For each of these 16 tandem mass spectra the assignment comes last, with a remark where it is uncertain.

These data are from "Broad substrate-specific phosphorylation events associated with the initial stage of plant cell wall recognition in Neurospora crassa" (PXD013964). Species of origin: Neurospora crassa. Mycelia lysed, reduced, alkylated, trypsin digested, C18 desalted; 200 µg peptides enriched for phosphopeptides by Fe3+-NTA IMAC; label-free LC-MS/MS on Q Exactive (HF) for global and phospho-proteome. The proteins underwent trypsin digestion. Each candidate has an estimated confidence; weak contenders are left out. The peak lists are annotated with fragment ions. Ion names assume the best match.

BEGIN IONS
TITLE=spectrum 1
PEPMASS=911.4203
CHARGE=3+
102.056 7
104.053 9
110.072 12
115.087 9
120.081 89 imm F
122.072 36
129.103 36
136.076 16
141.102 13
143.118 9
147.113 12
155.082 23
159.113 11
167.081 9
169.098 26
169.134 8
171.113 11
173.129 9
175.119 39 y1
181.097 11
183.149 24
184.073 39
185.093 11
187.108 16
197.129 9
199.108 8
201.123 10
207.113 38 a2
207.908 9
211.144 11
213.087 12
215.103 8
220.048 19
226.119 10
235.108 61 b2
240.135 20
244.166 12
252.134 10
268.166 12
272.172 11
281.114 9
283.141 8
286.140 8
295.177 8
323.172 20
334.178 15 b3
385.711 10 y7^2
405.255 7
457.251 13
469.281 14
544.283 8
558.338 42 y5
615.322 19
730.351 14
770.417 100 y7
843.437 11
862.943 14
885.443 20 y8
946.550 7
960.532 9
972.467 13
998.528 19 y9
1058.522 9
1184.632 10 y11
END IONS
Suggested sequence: SFVPFS[Phospho]DSGSDTAAVSVIDPDGNIVR (confidence 25%); else SFVPFSDS[Phospho]GSDTAAVSVIDPDGNIVR (confidence 20%); else SFVPFSDSGSDTAAVS[Phospho]VIDPDGNIVR (confidence 20%); else SFVPFSDSGS[Phospho]DTAAVSVIDPDGNIVR (confidence 15%)

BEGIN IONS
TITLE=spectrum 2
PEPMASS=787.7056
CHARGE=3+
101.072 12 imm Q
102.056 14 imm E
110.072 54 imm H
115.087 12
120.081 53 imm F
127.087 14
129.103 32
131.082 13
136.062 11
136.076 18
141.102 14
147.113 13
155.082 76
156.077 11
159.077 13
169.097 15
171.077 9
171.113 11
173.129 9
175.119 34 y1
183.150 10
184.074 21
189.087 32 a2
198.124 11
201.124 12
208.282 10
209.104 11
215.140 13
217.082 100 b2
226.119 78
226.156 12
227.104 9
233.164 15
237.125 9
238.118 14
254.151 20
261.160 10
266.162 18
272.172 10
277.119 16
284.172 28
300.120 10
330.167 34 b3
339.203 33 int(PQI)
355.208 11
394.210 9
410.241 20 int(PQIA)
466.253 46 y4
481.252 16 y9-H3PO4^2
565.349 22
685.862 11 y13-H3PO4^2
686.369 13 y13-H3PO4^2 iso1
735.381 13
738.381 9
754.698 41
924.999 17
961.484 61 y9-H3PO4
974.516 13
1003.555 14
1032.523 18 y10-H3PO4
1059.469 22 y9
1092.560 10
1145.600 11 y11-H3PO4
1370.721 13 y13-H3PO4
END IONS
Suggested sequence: SELFESTVPQIAPESLS[Phospho]PGHR (confidence 80%); else SELFESTVPQIAPES[Phospho]LSPGHR (confidence 10%)
Species: Neurospora crassa

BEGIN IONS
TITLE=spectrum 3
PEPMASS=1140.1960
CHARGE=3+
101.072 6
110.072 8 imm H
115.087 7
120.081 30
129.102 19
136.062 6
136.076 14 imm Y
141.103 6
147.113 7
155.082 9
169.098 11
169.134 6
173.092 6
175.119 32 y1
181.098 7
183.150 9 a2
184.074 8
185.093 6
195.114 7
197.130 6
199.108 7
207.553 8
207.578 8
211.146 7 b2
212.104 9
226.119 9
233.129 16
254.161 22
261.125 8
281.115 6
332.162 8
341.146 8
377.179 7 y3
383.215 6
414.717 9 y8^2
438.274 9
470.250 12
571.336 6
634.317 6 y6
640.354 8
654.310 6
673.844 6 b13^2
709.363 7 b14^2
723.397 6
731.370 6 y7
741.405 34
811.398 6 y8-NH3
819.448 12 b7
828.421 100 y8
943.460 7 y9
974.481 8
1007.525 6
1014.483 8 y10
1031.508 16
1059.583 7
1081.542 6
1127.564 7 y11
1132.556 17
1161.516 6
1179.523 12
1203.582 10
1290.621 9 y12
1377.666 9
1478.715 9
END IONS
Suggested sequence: LPSHIRDPSAASNASS[Phospho]LTGDAYLADPPSAVSDR (confidence 30%); else LPSHIRDPSAASNASSLT[Phospho]GDAYLADPPSAVSDR (confidence 30%); else LPSHIRDPSAASNAS[Phospho]SLTGDAYLADPPSAVSDR (confidence 20%); else LPSHIRDPSAASNASSLTGDAY[Phospho]LADPPSAVSDR (confidence 10%)
Species: Neurospora crassa

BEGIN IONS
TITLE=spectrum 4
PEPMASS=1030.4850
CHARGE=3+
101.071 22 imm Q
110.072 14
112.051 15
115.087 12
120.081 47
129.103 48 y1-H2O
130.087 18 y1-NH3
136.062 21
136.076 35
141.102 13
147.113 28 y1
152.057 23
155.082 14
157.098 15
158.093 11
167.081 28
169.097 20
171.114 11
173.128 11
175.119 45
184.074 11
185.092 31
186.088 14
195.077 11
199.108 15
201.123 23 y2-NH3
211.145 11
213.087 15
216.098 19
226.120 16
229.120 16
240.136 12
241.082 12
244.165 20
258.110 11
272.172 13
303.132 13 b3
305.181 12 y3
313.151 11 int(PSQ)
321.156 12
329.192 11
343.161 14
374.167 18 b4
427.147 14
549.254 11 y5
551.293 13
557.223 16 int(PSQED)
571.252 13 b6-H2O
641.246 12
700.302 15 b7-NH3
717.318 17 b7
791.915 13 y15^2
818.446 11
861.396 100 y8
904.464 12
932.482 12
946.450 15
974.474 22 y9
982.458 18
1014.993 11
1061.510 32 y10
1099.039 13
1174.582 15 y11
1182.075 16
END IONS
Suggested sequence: STNASQQPTPGPSSS[Phospho]PPTLLSLPSQEDSAK (confidence 35%); else STNASQQPT[Phospho]PGPSSSPPTLLSLPSQEDSAK (confidence 30%); else STNASQQPTPGPS[Phospho]SSPPTLLSLPSQEDSAK (confidence 10%); else STNASQQPTPGPSS[Phospho]SPPTLLSLPSQEDSAK (confidence 10%)
Species: Neurospora crassa

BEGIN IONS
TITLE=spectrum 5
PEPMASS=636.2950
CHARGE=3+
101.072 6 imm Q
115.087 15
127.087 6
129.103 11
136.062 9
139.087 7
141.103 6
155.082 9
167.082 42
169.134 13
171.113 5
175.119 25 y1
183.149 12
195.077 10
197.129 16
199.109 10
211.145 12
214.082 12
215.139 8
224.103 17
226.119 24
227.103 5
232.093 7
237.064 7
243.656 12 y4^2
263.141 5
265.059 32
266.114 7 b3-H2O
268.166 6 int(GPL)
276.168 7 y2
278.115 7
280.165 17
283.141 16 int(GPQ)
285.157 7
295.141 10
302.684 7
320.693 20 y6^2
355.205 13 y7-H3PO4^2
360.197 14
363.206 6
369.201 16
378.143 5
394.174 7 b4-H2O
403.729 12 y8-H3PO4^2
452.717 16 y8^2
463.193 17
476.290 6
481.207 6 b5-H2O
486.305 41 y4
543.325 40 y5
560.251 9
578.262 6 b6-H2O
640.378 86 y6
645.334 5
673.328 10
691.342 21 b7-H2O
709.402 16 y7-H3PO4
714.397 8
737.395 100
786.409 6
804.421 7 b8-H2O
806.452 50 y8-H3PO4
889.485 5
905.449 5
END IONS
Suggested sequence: EGPQSPLLT[Phospho]PS[Phospho]PGPLTR (confidence 45%); else EGPQS[Phospho]PLLTPS[Phospho]PGPLTR (confidence 45%)
Species: Neurospora crassa

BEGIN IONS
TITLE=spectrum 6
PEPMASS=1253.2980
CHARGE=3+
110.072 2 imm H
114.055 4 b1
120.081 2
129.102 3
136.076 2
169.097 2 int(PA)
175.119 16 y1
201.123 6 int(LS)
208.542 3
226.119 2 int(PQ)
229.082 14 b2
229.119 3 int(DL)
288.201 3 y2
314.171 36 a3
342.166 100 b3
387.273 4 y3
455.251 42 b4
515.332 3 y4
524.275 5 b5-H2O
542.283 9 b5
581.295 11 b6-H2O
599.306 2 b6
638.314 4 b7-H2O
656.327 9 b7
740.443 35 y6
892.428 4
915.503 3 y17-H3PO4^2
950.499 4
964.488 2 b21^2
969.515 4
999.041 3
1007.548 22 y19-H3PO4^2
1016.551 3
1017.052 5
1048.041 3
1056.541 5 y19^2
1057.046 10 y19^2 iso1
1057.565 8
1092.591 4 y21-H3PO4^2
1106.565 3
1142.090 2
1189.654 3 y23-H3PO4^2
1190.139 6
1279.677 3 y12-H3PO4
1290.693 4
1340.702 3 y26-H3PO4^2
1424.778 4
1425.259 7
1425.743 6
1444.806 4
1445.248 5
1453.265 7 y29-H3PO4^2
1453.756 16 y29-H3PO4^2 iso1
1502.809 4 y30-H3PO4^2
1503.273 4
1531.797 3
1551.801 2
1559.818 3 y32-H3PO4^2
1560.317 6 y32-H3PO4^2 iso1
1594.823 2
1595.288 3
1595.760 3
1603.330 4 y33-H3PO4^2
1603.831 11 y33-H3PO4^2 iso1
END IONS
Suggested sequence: [Acetyl]-ADLLSGGVGPATSNGHAVPSPRPTVPSQTGS[Phospho]PQQVIR (confidence 75%); else [Acetyl]-ADLLSGGVGPATSNGHAVPSPRPTVPS[Phospho]QTGSPQQVIR (confidence 10%); else [Acetyl]-ADLLSGGVGPATSNGHAVPSPRPTVPSQT[Phospho]GSPQQVIR (confidence 10%)
Species: Neurospora crassa

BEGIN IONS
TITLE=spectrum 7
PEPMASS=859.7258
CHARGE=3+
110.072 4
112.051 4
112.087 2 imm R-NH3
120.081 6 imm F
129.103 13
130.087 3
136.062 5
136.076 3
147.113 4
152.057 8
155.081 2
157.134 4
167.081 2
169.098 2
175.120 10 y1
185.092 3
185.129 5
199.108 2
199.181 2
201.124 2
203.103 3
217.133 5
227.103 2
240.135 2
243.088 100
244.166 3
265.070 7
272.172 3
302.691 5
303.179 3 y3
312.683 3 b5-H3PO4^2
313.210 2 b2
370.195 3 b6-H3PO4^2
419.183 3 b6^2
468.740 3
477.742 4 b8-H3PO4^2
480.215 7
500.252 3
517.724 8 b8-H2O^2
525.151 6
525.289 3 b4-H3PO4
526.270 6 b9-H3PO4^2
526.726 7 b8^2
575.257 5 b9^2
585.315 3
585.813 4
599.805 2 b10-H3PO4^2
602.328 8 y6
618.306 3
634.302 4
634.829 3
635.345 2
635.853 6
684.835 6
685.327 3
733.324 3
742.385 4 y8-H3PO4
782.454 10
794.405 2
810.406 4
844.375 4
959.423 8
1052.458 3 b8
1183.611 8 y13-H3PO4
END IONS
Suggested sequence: RRET[Phospho]VDTNPFPSSAVAS[Phospho]PTTAGR (confidence 85%)
PTMs: phosphorylation on T4 and phosphorylation on S17
Species: Neurospora crassa

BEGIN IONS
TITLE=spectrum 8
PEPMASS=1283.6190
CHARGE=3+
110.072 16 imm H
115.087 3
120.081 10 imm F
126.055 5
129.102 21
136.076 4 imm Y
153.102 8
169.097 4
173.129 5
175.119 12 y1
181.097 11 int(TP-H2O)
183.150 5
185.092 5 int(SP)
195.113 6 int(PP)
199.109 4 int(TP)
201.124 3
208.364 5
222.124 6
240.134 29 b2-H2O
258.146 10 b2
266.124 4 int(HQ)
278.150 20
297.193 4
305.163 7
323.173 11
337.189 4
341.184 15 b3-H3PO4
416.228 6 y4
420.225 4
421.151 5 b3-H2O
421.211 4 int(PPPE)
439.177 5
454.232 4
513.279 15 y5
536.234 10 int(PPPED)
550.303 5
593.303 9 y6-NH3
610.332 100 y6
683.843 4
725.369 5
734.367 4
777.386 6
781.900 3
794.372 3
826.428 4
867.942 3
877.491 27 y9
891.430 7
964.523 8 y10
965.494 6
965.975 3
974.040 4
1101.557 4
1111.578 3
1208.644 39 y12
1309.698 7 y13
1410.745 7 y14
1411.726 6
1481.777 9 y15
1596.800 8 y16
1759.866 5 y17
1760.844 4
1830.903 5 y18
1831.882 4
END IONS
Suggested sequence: EKT[Phospho]PPPEDAAVNPLHQTLAYDATTPFSPGLPPPSGR (confidence 85%)
PTMs: phosphorylation on T3
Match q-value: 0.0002
Species: Neurospora crassa

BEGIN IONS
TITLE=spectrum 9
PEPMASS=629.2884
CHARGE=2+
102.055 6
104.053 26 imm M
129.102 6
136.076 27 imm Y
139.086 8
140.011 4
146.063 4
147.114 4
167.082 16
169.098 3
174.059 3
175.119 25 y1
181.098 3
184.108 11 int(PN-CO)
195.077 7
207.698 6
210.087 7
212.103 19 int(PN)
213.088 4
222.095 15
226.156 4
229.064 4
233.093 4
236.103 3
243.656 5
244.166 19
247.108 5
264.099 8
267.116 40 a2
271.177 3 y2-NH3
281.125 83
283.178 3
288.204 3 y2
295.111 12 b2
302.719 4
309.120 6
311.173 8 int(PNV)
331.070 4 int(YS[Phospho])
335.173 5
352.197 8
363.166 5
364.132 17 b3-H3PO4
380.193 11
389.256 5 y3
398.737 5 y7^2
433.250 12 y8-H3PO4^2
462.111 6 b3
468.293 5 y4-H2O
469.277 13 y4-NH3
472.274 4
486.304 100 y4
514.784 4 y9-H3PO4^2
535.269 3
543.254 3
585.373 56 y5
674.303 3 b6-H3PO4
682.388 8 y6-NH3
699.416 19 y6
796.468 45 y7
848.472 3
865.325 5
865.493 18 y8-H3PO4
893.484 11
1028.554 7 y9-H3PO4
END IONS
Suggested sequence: MYS[Phospho]PNVPTLR (confidence 99%)
PTMs: phosphorylation on S3
Species: Neurospora crassa

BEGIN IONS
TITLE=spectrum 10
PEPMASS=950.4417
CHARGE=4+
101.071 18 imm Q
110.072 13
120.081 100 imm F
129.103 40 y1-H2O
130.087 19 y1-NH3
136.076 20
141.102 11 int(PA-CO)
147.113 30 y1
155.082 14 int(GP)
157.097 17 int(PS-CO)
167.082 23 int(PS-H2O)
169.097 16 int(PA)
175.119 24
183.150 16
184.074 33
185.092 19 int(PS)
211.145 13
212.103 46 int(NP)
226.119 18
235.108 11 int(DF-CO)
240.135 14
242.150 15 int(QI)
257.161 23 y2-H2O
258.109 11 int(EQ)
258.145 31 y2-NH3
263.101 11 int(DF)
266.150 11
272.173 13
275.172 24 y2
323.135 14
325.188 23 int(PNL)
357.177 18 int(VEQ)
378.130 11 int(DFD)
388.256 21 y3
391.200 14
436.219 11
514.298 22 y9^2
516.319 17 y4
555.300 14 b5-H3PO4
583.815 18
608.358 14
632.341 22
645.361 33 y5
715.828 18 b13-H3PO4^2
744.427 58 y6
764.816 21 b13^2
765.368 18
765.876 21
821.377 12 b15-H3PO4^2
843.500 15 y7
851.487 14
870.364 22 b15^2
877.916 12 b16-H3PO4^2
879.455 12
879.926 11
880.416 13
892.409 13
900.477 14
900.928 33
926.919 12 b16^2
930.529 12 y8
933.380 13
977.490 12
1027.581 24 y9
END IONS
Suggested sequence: S[Phospho]RKSNPNS[Phospho]PATVEPNLLEADFDDGGPSVVEQIQK (confidence 45%); else SRKS[Phospho]NPNS[Phospho]PATVEPNLLEADFDDGGPSVVEQIQK (confidence 30%); else SRKSNPNS[Phospho]PAT[Phospho]VEPNLLEADFDDGGPSVVEQIQK (confidence 5%); else S[Phospho]RKSNPNSPAT[Phospho]VEPNLLEADFDDGGPSVVEQIQK (confidence 5%)
Species: Neurospora crassa

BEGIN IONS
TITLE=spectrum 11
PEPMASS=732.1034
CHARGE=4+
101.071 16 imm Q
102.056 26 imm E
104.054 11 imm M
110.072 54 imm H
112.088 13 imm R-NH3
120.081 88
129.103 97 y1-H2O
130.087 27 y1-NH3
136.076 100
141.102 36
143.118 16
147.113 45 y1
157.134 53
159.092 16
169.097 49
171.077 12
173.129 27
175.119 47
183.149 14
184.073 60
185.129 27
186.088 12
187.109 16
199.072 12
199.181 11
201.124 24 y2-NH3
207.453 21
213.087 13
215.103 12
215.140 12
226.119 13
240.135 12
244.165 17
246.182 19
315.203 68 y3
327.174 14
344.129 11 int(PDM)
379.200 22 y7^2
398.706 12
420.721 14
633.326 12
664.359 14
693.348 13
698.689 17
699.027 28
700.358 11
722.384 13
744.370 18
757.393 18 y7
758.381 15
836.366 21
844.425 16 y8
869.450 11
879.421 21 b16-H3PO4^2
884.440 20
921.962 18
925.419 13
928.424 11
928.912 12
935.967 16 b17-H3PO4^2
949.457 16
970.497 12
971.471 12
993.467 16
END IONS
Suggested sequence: T[Phospho]RSHSEDQPREPIQGGLLSPDMVPAK (confidence 40%); else TRS[Phospho]HSEDQPREPIQGGLLSPDMVPAK (confidence 35%); else TRSHS[Phospho]EDQPREPIQGGLLSPDMVPAK (confidence 15%)
Species: Neurospora crassa

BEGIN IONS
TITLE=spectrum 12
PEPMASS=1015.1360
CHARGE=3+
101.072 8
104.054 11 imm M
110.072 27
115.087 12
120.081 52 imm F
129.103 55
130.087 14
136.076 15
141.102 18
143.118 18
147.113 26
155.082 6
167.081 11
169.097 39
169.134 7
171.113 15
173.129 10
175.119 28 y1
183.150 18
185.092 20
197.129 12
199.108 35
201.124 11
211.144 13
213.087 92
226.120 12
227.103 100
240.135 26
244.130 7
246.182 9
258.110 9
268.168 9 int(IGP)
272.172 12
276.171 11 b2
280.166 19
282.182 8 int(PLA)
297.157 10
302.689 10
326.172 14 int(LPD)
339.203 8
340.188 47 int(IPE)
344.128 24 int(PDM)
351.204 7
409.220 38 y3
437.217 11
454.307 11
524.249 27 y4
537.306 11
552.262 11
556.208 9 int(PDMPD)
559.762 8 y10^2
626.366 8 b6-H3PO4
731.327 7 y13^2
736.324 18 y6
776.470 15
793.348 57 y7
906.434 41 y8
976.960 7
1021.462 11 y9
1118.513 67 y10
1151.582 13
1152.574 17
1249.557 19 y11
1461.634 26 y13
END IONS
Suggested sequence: FKS[Phospho]PLAMTSSIPELPDMPDIGPDDSFR (confidence 85%)
PTMs: phosphorylation on S3
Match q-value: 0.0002
Species: Neurospora crassa

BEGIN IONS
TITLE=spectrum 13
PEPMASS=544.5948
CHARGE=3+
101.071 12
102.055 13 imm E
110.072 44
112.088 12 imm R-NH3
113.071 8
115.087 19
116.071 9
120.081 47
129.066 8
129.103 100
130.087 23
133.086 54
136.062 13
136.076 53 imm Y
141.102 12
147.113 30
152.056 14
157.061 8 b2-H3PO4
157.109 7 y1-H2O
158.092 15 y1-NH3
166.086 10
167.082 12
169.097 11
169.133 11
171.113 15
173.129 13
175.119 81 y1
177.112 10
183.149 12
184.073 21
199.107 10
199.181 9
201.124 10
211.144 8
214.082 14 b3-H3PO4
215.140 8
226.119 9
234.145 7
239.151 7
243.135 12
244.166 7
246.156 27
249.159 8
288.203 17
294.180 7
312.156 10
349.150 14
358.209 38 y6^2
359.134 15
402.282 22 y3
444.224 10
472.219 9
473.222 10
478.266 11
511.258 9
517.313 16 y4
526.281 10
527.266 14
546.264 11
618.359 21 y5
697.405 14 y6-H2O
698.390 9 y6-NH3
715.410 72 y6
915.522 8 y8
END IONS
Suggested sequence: S[Phospho]SGYIESLPTDVKR (confidence 45%); else SS[Phospho]GYIESLPTDVKR (confidence 45%)
Species: Neurospora crassa

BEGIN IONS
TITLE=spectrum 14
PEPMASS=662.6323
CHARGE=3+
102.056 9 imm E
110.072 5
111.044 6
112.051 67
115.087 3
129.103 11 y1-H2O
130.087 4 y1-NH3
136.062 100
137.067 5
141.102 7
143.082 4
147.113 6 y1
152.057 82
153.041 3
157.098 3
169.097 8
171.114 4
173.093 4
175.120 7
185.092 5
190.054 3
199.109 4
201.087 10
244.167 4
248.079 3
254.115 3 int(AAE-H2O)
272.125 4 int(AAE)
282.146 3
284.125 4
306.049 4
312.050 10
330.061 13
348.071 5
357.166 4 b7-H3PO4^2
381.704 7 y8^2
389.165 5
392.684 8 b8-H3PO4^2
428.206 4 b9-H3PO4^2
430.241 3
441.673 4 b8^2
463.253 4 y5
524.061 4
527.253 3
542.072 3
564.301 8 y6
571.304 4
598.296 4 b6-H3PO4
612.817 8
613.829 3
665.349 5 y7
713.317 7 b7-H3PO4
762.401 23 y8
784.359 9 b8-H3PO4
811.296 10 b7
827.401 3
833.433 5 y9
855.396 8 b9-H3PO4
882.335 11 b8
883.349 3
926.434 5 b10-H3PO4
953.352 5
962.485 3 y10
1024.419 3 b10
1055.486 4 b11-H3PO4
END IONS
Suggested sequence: RAVSS[Phospho]DDAAAEAPTTSSAAK (confidence 50%); else RAVS[Phospho]SDDAAAEAPTTSSAAK (confidence 45%)
Species: Neurospora crassa

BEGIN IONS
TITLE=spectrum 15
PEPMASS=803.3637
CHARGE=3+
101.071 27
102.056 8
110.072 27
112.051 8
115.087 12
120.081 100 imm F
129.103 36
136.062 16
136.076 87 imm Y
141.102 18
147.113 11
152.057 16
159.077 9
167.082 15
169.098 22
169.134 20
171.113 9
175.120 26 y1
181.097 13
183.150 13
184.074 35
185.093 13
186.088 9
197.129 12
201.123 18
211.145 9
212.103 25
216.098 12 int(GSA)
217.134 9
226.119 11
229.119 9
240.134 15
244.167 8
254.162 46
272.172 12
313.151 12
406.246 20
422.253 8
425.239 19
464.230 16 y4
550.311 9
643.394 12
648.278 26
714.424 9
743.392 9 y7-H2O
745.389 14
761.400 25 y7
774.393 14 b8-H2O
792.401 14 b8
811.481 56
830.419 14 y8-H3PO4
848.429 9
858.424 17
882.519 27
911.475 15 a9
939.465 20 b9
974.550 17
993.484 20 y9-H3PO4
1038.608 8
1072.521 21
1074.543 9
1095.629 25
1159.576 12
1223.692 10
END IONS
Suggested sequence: RTSVFGGSFYGSAYS[Phospho]PSIAMSR (confidence 80%); else RTSVFGGSFYGS[Phospho]AYSPSIAMSR (confidence 5%)
Species: Neurospora crassa

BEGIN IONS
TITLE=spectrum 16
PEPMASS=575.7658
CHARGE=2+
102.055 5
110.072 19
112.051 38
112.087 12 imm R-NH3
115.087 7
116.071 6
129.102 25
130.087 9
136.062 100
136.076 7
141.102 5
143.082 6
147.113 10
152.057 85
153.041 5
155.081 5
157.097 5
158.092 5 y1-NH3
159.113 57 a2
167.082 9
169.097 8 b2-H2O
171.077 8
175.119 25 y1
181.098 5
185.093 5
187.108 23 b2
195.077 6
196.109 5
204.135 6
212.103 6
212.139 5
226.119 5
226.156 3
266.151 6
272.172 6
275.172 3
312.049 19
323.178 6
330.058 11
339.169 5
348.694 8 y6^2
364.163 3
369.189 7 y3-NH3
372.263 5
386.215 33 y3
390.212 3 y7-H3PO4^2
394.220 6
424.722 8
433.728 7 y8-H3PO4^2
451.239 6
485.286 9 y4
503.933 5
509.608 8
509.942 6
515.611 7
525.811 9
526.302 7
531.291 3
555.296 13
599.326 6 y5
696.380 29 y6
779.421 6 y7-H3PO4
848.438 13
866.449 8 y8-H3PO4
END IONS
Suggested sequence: SVST[Phospho]PNVPNR (confidence 98%)
PTMs: phosphorylation on T4
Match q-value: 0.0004
Species: Neurospora crassa